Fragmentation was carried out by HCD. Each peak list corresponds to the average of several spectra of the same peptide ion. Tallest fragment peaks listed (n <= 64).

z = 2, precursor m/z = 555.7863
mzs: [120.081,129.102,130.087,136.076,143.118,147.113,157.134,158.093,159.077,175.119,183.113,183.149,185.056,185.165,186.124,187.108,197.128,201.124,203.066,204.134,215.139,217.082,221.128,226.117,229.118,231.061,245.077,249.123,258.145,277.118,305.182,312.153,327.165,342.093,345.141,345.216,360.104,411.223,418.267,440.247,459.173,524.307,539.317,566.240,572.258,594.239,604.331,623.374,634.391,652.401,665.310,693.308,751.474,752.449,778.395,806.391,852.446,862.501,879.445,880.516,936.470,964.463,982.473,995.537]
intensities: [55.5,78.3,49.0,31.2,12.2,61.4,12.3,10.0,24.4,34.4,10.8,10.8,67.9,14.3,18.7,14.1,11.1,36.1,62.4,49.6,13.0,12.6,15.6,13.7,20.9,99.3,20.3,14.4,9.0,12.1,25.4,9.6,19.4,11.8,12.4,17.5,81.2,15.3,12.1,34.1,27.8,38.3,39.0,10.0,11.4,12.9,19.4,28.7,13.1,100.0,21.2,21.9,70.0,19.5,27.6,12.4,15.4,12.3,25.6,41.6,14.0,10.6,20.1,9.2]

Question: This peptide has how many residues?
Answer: It has 10 residues.

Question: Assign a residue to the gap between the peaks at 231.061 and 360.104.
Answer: A difference of 129.043 is observed; it matches glutamate (E), residue mass 129.043.

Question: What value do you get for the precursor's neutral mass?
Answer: In daltons, 1109.558, from (m/z − 1.00728) × 2.

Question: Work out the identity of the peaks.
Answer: y(2) +GK-(+21.98) 226.117 | y(3) +T 327.165 | y(4) +L 440.247 | y(5) +V 539.317 | y(6) +I 652.401 | y(7) +V 751.474 | y(8) +E 880.516 | y(9) +D 995.537 | b(2) +DD 231.061 | b(3) +E 360.104 | b(4) +V 459.173 | b(5) +I 572.258 | y(6)-H2O 634.391 | y(8)-H2O 862.501 | b(3)-H2O 342.093 | a(2) 203.066

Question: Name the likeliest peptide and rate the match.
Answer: {"DDEVIVLTGK and a sodium ion in place of a proton (+21.982 Da), position not fixed by the fragments": 0.99}

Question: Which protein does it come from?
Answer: Large ribosomal subunit protein uL24 (rplX, P60624), residues 8 to 17.

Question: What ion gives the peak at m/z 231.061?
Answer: Peak m/z 231.061 -> b(2): the first 2 residues (DD), charge 1+.